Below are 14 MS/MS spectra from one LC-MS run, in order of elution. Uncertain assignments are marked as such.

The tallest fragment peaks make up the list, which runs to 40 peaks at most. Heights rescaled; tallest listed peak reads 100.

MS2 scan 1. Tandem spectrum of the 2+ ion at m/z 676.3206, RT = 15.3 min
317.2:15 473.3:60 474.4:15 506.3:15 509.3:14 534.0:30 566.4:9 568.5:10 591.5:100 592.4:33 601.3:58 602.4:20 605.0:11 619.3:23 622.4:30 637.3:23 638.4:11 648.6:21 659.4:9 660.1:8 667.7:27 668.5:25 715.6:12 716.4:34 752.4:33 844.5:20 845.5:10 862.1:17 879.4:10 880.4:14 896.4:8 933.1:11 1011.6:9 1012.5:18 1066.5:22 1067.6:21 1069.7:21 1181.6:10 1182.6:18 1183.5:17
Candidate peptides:
* GP[Oxidation]P[Oxidation]GPAGANGAP[Oxidation]GQR - 75%
Observed mass: 1350.627 Da
Annotated peaks:
317.2 15 n/a
473.3 60 y_4
474.4 15 y_4 iso1
506.3 15 y_11^2+
509.3 14 b_6
534.0 30 n/a
566.4 9 b_7
568.5 10 n/a
591.5 100 y_13^2+
592.4 33 n/a
601.3 58 y_6
602.4 20 y_6 iso1
605.0 11 n/a
619.3 23 b_8-H2O
622.4 30 n/a
637.3 23 b_8
638.4 11 b_8 iso1
648.6 21 n/a
659.4 9 n/a
660.1 8 n/a
667.7 27 p-H2O^2+
668.5 25 n/a
715.6 12 y_7
716.4 34 n/a
752.4 33 n/a
844.5 20 n/a
845.5 10 n/a
862.1 17 n/a
879.4 10 b_11
880.4 14 n/a
896.4 8 n/a
933.1 11 n/a
1011.6 9 y_11
1012.5 18 n/a
1066.5 22 n/a
1067.6 21 n/a
1069.7 21 n/a
1181.6 10 y_13
1182.6 18 n/a
1183.5 17 n/a

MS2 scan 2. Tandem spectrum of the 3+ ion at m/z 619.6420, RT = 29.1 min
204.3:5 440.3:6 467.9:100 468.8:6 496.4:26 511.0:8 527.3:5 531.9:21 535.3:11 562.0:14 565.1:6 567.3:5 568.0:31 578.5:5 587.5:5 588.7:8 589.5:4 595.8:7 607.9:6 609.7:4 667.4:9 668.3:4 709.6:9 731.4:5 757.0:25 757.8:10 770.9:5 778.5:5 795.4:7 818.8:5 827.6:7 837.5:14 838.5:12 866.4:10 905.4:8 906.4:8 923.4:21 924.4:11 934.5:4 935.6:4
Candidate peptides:
* VGP[Oxidation]P[Oxidation]GPSGNAGPP[Oxidation]GPP[Oxidation]GPVGK - 25%
* VGPP[Oxidation]GP[Oxidation]SGNAGPP[Oxidation]GPP[Oxidation]GPVGK - 5%
These differ only in where the modification sits.
Observed mass: 1855.904 Da
Annotated peaks, taking the likeliest candidate:
204.3 5 y_2
440.3 6 n/a
467.9 100 y_10^2+
468.8 6 n/a
496.4 26 y_11^2+
511.0 8 b_12^2+
527.3 5 n/a
531.9 21 y_12^2+
535.3 11 n/a
562.0 14 n/a
565.1 6 n/a
567.3 5 b_13^2+
568.0 31 n/a
578.5 5 n/a
587.5 5 n/a
588.7 8 n/a
589.5 4 n/a
595.8 7 b_14^2+
607.9 6 n/a
609.7 4 n/a
667.4 9 y_7
668.3 4 y_7 iso1
709.6 9 y_16^2+
731.4 5 n/a
757.0 25 n/a
757.8 10 n/a
770.9 5 n/a
778.5 5 n/a
795.4 7 b_9
818.8 5 n/a
827.6 7 b_19^2+
837.5 14 y_9
838.5 12 n/a
866.4 10 b_10
905.4 8 b_11-H2O
906.4 8 b_11-NH3
923.4 21 b_11
924.4 11 b_11 iso1
934.5 4 y_10
935.6 4 n/a

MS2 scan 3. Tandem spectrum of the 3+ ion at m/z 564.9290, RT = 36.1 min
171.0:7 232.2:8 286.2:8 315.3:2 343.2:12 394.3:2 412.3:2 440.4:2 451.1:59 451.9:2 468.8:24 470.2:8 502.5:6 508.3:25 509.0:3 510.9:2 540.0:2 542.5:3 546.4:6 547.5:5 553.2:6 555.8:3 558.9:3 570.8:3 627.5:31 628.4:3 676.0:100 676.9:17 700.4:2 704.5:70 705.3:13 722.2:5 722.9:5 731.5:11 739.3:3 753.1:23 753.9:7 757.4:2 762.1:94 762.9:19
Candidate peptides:
* GLDGPP[Oxidation]GFP[Oxidation]GPHGQDGR - 75%
Observed mass: 1691.765 Da
Annotated peaks:
171.0 7 b_2
232.2 8 y_2
286.2 8 b_3
315.3 2 n/a
343.2 12 b_4
394.3 2 n/a
412.3 2 n/a
440.4 2 b_5
451.1 59 y_13^3+
451.9 2 n/a
468.8 24 y_9^2+
470.2 8 y_14^3+
502.5 6 n/a
508.3 25 y_15^3+
509.0 3 n/a
510.9 2 n/a
540.0 2 n/a
542.5 3 y_10^2+
546.4 6 n/a
547.5 5 n/a
553.2 6 b_6
555.8 3 n/a
558.9 3 n/a
570.8 3 y_11^2+
627.5 31 y_12^2+
628.4 3 n/a
676.0 100 y_13^2+
676.9 17 n/a
700.4 2 n/a
704.5 70 y_14^2+
705.3 13 n/a
722.2 5 n/a
722.9 5 n/a
731.5 11 b_15^2+
739.3 3 b_8-H2O
753.1 23 y_15-H2O^2+
753.9 7 n/a
757.4 2 b_8
762.1 94 y_15^2+
762.9 19 n/a

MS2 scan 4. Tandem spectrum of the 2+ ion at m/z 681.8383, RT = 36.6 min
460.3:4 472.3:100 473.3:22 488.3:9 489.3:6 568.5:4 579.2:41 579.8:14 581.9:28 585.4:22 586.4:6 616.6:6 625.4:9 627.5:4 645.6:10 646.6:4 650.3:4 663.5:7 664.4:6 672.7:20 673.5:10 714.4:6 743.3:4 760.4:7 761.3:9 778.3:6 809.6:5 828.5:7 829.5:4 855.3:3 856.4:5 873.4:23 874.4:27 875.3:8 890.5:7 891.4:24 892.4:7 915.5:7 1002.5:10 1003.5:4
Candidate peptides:
* ISC[Carbamidomethyl]SSNQ[Deamidated]LPTVR - 75%
* ISC[Carbamidomethyl]SSN[Deamidated]QLPTVR - 20%
These differ only in where the modification sits.
Observed mass: 1361.662 Da
Annotated peaks, taking the likeliest candidate:
460.3 4 n/a
472.3 100 y_4
473.3 22 y_4 iso1
488.3 9 n/a
489.3 6 n/a
568.5 4 y_5-NH3
579.2 41 n/a
579.8 14 n/a
581.9 28 y_10^2+
585.4 22 y_5
586.4 6 y_5 iso1
616.6 6 n/a
625.4 9 y_11^2+
627.5 4 n/a
645.6 10 n/a
646.6 4 n/a
650.3 4 n/a
663.5 7 n/a
664.4 6 n/a
672.7 20 p-H2O^2+
673.5 10 n/a
714.4 6 y_6
743.3 4 n/a
760.4 7 b_7-H2O
761.3 9 b_7-NH3
778.3 6 b_7
809.6 5 n/a
828.5 7 y_7
829.5 4 y_7 iso1
855.3 3 n/a
856.4 5 n/a
873.4 23 b_8-H2O
874.4 27 b_8-NH3
875.3 8 b_8-NH3 iso1
890.5 7 n/a
891.4 24 b_8
892.4 7 b_8 iso1
915.5 7 y_8
1002.5 10 y_9
1003.5 4 y_9 iso1

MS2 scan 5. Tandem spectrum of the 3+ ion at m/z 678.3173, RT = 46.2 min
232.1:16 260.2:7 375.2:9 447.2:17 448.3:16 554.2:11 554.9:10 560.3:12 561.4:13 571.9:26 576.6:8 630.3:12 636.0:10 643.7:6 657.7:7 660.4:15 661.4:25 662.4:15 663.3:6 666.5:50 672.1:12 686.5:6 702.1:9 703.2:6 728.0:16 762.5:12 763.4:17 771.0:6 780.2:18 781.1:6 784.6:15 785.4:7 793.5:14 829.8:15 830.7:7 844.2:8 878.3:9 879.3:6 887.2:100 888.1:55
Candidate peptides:
* C[Carbamidomethyl]VDVRPGYC[Carbamidomethyl]YTTLTN[Deamidated]GR - 65%
* C[Carbamidomethyl]VDVRPGYC[Carbamidomethyl]YTTLTNGR picked at isotope +1 - 20%
The 1 Da shift has two readings: isotope or deamidation.
Species: Rattus norvegicus | Observed mass: 2031.930 Da
Annotated peaks, taking the likeliest candidate:
232.1 16 y_2 or a_2
260.2 7 b_2
375.2 9 b_3
447.2 17 n/a
448.3 16 y_4
554.2 11 b_9^2+
554.9 10 n/a
560.3 12 n/a
561.4 13 y_5
571.9 26 n/a
576.6 8 n/a
630.3 12 b_5
636.0 10 b_10^2+
643.7 6 n/a
657.7 7 n/a
660.4 15 n/a
661.4 25 n/a
662.4 15 y_6
663.3 6 y_6 iso1
666.5 50 n/a
672.1 12 n/a
686.5 6 b_11^2+
702.1 9 n/a
703.2 6 n/a
728.0 16 b_12-H2O^2+
762.5 12 n/a
763.4 17 y_7
771.0 6 n/a
780.2 18 n/a
781.1 6 n/a
784.6 15 b_13-H2O^2+ or b_7
785.4 7 n/a
793.5 14 b_13^2+
829.8 15 n/a
830.7 7 n/a
844.2 8 n/a
878.3 9 n/a
879.3 6 n/a
887.2 100 y_15^2+
888.1 55 n/a

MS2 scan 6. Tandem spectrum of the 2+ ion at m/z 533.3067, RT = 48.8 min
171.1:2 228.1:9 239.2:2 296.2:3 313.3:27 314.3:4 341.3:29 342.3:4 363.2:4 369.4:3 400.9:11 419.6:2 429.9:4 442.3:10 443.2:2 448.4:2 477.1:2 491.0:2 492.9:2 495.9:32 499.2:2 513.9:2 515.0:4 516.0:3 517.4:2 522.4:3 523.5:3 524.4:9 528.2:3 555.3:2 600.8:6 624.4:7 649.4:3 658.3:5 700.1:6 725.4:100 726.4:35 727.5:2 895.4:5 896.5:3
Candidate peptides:
* GIGLP[Oxidation]GLP[Oxidation]GPR - 70%
Observed mass: 1064.599 Da
Annotated peaks:
171.1 2 b_2
228.1 9 b_3
239.2 2 n/a
296.2 3 n/a
313.3 27 a_4
314.3 4 n/a
341.3 29 b_4
342.3 4 n/a
363.2 4 y_7^2+
369.4 3 n/a
400.9 11 n/a
419.6 2 n/a
429.9 4 n/a
442.3 10 y_4
443.2 2 y_4 iso1
448.4 2 y_9^2+
477.1 2 n/a
491.0 2 n/a
492.9 2 n/a
495.9 32 n/a
499.2 2 n/a
513.9 2 n/a
515.0 4 n/a
516.0 3 n/a
517.4 2 n/a
522.4 3 n/a
523.5 3 n/a
524.4 9 p-H2O^2+
528.2 3 n/a
555.3 2 y_5
600.8 6 n/a
624.4 7 b_7
649.4 3 n/a
658.3 5 n/a
700.1 6 n/a
725.4 100 y_7
726.4 35 y_7 iso1
727.5 2 n/a
895.4 5 y_9
896.5 3 y_9 iso1

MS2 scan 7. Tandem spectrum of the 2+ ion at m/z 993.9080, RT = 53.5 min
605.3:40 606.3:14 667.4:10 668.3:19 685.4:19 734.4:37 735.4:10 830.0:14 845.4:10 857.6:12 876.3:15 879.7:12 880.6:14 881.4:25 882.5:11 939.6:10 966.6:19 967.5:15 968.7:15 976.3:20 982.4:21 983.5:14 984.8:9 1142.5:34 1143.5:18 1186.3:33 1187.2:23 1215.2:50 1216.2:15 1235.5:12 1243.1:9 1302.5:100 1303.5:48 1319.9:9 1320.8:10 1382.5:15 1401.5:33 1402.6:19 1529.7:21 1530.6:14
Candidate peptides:
* N[Deamidated]NVEQVC[Carbamidomethyl]C[Carbamidomethyl]TFEC[Carbamidomethyl]QAAR - 45%
* NN[Deamidated]VEQVC[Carbamidomethyl]C[Carbamidomethyl]TFEC[Carbamidomethyl]QAAR - 40%
* NNVEQ[Deamidated]VC[Carbamidomethyl]C[Carbamidomethyl]TFEC[Carbamidomethyl]QAAR - 15%
These differ only in where the modification sits.
Species: Rattus norvegicus | Observed mass: 1985.801 Da
Annotated peaks, taking the likeliest candidate:
605.3 40 y_5
606.3 14 y_5 iso1
667.4 10 b_6-H2O
668.3 19 b_6-NH3
685.4 19 b_6
734.4 37 y_6
735.4 10 y_6 iso1
830.0 14 y_13^2+
845.4 10 b_7
857.6 12 n/a
876.3 15 n/a
879.7 12 n/a
880.6 14 n/a
881.4 25 y_7
882.5 11 y_7 iso1
939.6 10 n/a
966.6 19 n/a
967.5 15 n/a
968.7 15 n/a
976.3 20 n/a
982.4 21 y_8
983.5 14 y_8 iso1
984.8 9 p-H2O^2+
1142.5 34 y_9
1143.5 18 y_9 iso1
1186.3 33 n/a
1187.2 23 n/a
1215.2 50 n/a
1216.2 15 n/a
1235.5 12 b_10-H2O
1243.1 9 n/a
1302.5 100 y_10
1303.5 48 y_10 iso1
1319.9 9 n/a
1320.8 10 n/a
1382.5 15 b_11
1401.5 33 y_11
1402.6 19 y_11 iso1
1529.7 21 y_12
1530.6 14 y_12 iso1

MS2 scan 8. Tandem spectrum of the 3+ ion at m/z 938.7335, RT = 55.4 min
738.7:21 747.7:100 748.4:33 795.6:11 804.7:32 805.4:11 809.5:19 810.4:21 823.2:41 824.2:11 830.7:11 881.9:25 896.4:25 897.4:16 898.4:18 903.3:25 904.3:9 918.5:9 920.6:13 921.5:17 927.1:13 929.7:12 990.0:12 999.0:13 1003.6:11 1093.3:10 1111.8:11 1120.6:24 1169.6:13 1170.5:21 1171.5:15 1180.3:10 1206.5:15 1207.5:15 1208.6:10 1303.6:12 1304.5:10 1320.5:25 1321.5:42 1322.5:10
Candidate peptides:
* TC[Carbamidomethyl]VDVNEC[Carbamidomethyl]DLN[Deamidated]PNIC[Carbamidomethyl]LSGTC[Carbamidomethyl]ENTK - 60%
* TC[Carbamidomethyl]VDVNEC[Carbamidomethyl]DLNPN[Deamidated]IC[Carbamidomethyl]LSGTC[Carbamidomethyl]ENTK - 10%
These differ only in where the modification sits.
Observed mass: 2813.179 Da
Annotated peaks, taking the likeliest candidate:
738.7 21 n/a
747.7 100 y_13^2+
748.4 33 n/a
795.6 11 n/a
804.7 32 y_14^2+
805.4 11 n/a
809.5 19 y_7
810.4 21 n/a
823.2 41 b_14^2+
824.2 11 n/a
830.7 11 n/a
881.9 25 n/a
896.4 25 y_8
897.4 16 y_8 iso1
898.4 18 n/a
903.3 25 n/a
904.3 9 n/a
918.5 9 n/a
920.6 13 n/a
921.5 17 n/a
927.1 13 n/a
929.7 12 n/a
990.0 12 n/a
999.0 13 y_17^2+
1003.6 11 b_17^2+
1093.3 10 n/a
1111.8 11 n/a
1120.6 24 y_19^2+
1169.6 13 y_10
1170.5 21 n/a
1171.5 15 n/a
1180.3 10 n/a
1206.5 15 b_10
1207.5 15 n/a
1208.6 10 n/a
1303.6 12 b_11-H2O
1304.5 10 n/a
1320.5 25 n/a
1321.5 42 b_11
1322.5 10 b_11 iso1

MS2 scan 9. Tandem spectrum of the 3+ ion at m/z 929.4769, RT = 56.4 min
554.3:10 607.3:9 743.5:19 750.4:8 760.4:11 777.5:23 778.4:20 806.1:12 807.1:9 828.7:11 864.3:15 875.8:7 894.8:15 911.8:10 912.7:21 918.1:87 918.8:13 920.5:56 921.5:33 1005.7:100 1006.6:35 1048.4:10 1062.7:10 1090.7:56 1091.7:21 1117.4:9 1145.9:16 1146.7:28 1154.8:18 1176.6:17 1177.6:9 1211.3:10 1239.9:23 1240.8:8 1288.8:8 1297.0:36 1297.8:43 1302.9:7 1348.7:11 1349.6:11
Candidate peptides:
* GHNGLQGLP[Oxidation]GLAGLHGDQGAP[Oxidation]GPVGPAGPR - 70%
Observed mass: 2785.409 Da
Annotated peaks:
554.3 10 y_6
607.3 9 b_6
743.5 19 y_16^2+
750.4 8 y_8
760.4 11 b_8-NH3
777.5 23 b_8
778.4 20 n/a
806.1 12 b_17^2+
807.1 9 n/a
828.7 11 y_18^2+
864.3 15 y_19^2+
875.8 7 n/a
894.8 15 n/a
911.8 10 n/a
912.7 21 n/a
918.1 87 n/a
918.8 13 n/a
920.5 56 y_10
921.5 33 y_10 iso1
1005.7 100 y_22^2+
1006.6 35 n/a
1048.4 10 y_12
1062.7 10 n/a
1090.7 56 y_24^2+
1091.7 21 n/a
1117.4 9 b_24^2+
1145.9 16 b_25^2+ or y_25-H2O^2+
1146.7 28 n/a
1154.8 18 y_25^2+
1176.6 17 y_13
1177.6 9 y_13 iso1
1211.3 10 y_26^2+
1239.9 23 y_27^2+
1240.8 8 n/a
1288.8 8 n/a
1297.0 36 y_28^2+
1297.8 43 b_29-H2O^2+
1302.9 7 n/a
1348.7 11 y_15
1349.6 11 y_15 iso1

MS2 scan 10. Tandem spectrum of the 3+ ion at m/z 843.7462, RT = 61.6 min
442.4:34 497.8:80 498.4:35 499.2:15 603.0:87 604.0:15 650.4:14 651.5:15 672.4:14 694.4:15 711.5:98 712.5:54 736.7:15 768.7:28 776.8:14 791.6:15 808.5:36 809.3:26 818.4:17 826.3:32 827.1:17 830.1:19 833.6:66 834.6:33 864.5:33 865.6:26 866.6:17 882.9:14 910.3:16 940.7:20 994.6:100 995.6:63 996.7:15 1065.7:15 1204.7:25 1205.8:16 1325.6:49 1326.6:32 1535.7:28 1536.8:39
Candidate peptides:
* GEP[Oxidation]GPPVDVDSC[Carbamidomethyl]VPIP[Oxidation]GLP[Oxidation]GVP[Oxidation]GPR - 30%
Observed mass: 2528.217 Da
Annotated peaks:
442.4 34 y_4
497.8 80 y_10^2+
498.4 35 n/a
499.2 15 n/a
603.0 87 y_12^2+
604.0 15 n/a
650.4 14 b_7
651.5 15 n/a
672.4 14 n/a
694.4 15 y_7-NH3
711.5 98 y_7
712.5 54 y_7 iso1
736.7 15 n/a
768.7 28 b_15^2+
776.8 14 n/a
791.6 15 n/a
808.5 36 n/a
809.3 26 n/a
818.4 17 n/a
826.3 32 n/a
827.1 17 n/a
830.1 19 n/a
833.6 66 y_16^2+
834.6 33 n/a
864.5 33 b_9
865.6 26 n/a
866.6 17 n/a
882.9 14 y_17^2+
910.3 16 b_18^2+
940.7 20 y_18^2+
994.6 100 y_10
995.6 63 y_10 iso1
996.7 15 n/a
1065.7 15 n/a
1204.7 25 y_12
1205.8 16 y_12 iso1
1325.6 49 b_13
1326.6 32 b_13 iso1
1535.7 28 b_15
1536.8 39 n/a

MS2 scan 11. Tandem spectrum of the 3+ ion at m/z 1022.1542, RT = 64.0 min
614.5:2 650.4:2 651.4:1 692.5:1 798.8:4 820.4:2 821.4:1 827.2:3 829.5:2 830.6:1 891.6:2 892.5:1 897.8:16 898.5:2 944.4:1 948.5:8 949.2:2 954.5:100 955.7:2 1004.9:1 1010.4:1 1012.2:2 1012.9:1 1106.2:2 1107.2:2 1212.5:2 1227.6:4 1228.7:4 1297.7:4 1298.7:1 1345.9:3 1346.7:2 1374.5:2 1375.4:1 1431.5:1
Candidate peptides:
* GFP[Oxidation]GPP[Oxidation]GP[Oxidation]DGLPGSMGPP[Oxidation]GTPSVDHGFLVTR - 15%
* GFP[Oxidation]GP[Oxidation]P[Oxidation]GPDGLPGSMGPP[Oxidation]GTPSVDHGFLVTR - 10%
* GFP[Oxidation]GP[Oxidation]PGPDGLP[Oxidation]GSMGPP[Oxidation]GTPSVDHGFLVTR - 10%
* GFP[Oxidation]GPPGP[Oxidation]DGLP[Oxidation]GSMGPP[Oxidation]GTPSVDHGFLVTR - 5%
These differ only in where the modification sits.
Observed mass: 3063.441 Da
Annotated peaks, taking the likeliest candidate:
614.5 2 n/a
650.4 2 n/a
651.4 1 n/a
692.5 1 n/a
798.8 4 y_15^2+
820.4 2 n/a
821.4 1 n/a
827.2 3 y_16^2+
829.5 2 y_7
830.6 1 y_7 iso1
891.6 2 n/a
892.5 1 n/a
897.8 16 y_27^3+
898.5 2 n/a
944.4 1 n/a
948.5 8 y_29-H2O^3+ or y_29-NH3^3+
949.2 2 n/a
954.5 100 y_29^3+
955.7 2 n/a
1004.9 1 n/a
1010.4 1 n/a
1012.2 2 n/a
1012.9 1 n/a
1106.2 2 n/a
1107.2 2 n/a
1212.5 2 y_24^2+
1227.6 4 y_11
1228.7 4 y_11 iso1
1297.7 4 n/a
1298.7 1 n/a
1345.9 3 n/a
1346.7 2 n/a
1374.5 2 n/a
1375.4 1 n/a
1431.5 1 n/a

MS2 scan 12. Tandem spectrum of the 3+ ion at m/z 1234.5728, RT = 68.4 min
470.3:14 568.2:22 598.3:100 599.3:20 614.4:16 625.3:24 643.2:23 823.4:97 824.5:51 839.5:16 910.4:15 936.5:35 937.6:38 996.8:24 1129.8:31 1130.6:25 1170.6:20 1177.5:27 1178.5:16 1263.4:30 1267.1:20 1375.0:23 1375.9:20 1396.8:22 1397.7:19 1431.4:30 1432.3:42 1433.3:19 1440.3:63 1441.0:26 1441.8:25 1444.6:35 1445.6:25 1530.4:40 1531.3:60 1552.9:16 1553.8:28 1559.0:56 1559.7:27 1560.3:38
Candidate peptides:
* TGDSGPAGPP[Oxidation]GPP[Oxidation]GPP[Oxidation]GPP[Oxidation]GPPSGGYDFSFLPQPPQEK - 35%
Observed mass: 3700.697 Da
Annotated peaks:
470.3 14 n/a
568.2 22 b_7-H2O
598.3 100 y_5
599.3 20 y_5 iso1
614.4 16 n/a
625.3 24 n/a
643.2 23 b_8
823.4 97 y_7
824.5 51 y_7 iso1
839.5 16 n/a
910.4 15 b_11
936.5 35 y_8
937.6 38 n/a
996.8 24 b_23^2+
1129.8 31 y_21^2+
1130.6 25 n/a
1170.6 20 y_10
1177.5 27 b_14
1178.5 16 b_14 iso1
1263.4 30 y_24^2+
1267.1 20 n/a
1375.0 23 b_30-H2O^2+ or b_30-NH3^2+
1375.9 20 n/a
1396.8 22 y_27^2+
1397.7 19 n/a
1431.4 30 b_31-H2O^2+
1432.3 42 n/a
1433.3 19 n/a
1440.3 63 b_31^2+
1441.0 26 n/a
1441.8 25 n/a
1444.6 35 b_17
1445.6 25 b_17 iso1
1530.4 40 y_30^2+
1531.3 60 n/a
1552.9 16 b_33^2+
1553.8 28 n/a
1559.0 56 y_31^2+
1559.7 27 n/a
1560.3 38 n/a

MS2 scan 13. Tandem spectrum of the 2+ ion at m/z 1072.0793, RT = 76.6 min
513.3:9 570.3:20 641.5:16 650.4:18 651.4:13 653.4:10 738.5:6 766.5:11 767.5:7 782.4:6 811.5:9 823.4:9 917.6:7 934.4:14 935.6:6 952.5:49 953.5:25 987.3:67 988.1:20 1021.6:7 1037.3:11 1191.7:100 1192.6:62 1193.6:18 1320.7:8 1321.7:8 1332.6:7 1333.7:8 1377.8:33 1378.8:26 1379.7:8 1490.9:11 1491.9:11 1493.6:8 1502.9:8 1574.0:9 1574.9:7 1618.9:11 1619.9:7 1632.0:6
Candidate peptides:
* GLP[Oxidation]GIAGALGEP[Oxidation]GPLGIAGPP[Oxidation]GAR - 35%
Observed mass: 2142.144 Da
Annotated peaks:
513.3 9 y_5
570.3 20 y_6
641.5 16 y_7
650.4 18 n/a
651.4 13 n/a
653.4 10 b_8
738.5 6 a_9
766.5 11 b_9
767.5 7 b_9 iso1
782.4 6 n/a
811.5 9 y_9
823.4 9 n/a
917.6 7 n/a
934.4 14 b_11-H2O
935.6 6 b_11-H2O iso1
952.5 49 b_11
953.5 25 b_11 iso1
987.3 67 y_22^2+
988.1 20 n/a
1021.6 7 y_11
1037.3 11 n/a
1191.7 100 y_13
1192.6 62 y_13 iso1
1193.6 18 n/a
1320.7 8 y_14
1321.7 8 y_14 iso1
1332.6 7 b_15
1333.7 8 n/a
1377.8 33 y_15
1378.8 26 y_15 iso1
1379.7 8 n/a
1490.9 11 y_16
1491.9 11 y_16 iso1
1493.6 8 n/a
1502.9 8 b_17
1574.0 9 b_18
1574.9 7 b_18 iso1
1618.9 11 y_18
1619.9 7 y_18 iso1
1632.0 6 n/a

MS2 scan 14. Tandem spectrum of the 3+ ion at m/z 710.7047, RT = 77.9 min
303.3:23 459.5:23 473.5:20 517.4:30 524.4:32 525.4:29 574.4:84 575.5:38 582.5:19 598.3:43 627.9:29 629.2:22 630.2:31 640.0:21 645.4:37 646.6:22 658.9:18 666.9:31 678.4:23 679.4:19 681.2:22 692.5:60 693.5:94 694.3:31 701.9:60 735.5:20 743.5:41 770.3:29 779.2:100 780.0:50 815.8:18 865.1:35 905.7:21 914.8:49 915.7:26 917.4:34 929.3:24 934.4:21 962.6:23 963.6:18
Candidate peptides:
* GPP[Oxidation]GAQGPP[Oxidation]GSP[Oxidation]GPLGIAGLTGAR - 30%
Observed mass: 2129.092 Da
Annotated peaks:
303.3 23 y_3
459.5 23 n/a
473.5 20 n/a
517.4 30 y_5
524.4 32 b_6
525.4 29 n/a
574.4 84 y_6
575.5 38 y_6 iso1
582.5 19 n/a
598.3 43 y_13^2+
627.9 29 n/a
629.2 22 n/a
630.2 31 n/a
640.0 21 n/a
645.4 37 y_7
646.6 22 n/a
658.9 18 n/a
666.9 31 n/a
678.4 23 b_8
679.4 19 n/a
681.2 22 n/a
692.5 60 n/a
693.5 94 n/a
694.3 31 n/a
701.9 60 n/a
735.5 20 n/a
743.5 41 b_17^2+
770.3 29 n/a
779.2 100 b_18^2+
780.0 50 n/a
815.8 18 n/a
865.1 35 n/a
905.7 21 b_21-H2O^2+
914.8 49 b_21^2+
915.7 26 n/a
917.4 34 n/a
929.3 24 n/a
934.4 21 n/a
962.6 23 n/a
963.6 18 n/a

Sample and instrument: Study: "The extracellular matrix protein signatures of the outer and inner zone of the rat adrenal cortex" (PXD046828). Source organism: Rattus norvegicus. Experimental condition: strain: Sprague-Dawley; extract: decellularized extracellular matrix; sex: female. Cleaved with trypsin. Spectra from LTQ Orbitrap Velos, fragmentation method CID. Fragments were measured at unit resolution, so match them within 0.5 m/z.